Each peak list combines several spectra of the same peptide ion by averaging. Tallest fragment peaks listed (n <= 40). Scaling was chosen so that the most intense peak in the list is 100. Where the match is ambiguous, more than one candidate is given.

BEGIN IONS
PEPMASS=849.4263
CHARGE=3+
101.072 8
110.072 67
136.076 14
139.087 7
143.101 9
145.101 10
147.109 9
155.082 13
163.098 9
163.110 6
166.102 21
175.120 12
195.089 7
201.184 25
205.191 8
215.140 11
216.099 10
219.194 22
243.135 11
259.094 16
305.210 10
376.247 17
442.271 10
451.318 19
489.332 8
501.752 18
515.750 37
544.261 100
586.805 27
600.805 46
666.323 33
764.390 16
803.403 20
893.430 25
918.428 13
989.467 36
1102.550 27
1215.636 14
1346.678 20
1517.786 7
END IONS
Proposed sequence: (+304.21)-ALC(+57.02)DEHGIMLIADEVQSGAGR (99%)
Mods: an iTRAQ 8-plex tag on the N-terminus and carbamidomethylation on C3
Molecular formula: C99[13C]7H176N31[15N]O36S2
Calculated monoisotopic mass: 2545.2572 Da
Source protein: 4-aminobutyrate aminotransferase GabT (gabT, P22256)
Location: 227-247
Organism: Escherichia coli
Ions assigned: Q immonium 101.072, H immonium 110.072, y1 175.120, int(HG) 195.089, int(QS) 216.099, intact tag 305.210, b1 376.247, b2 489.332, b6(2+) 515.750, b7(2+) 544.261, b8(2+) 600.805, b9(2+) 666.323, b4 764.390, y8 803.403, b5 893.430, y9 918.428, y10 989.467, y11 1102.550, y12 1215.636, y13 1346.678

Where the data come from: Source organism: Escherichia coli. Ions fragmented via HCD.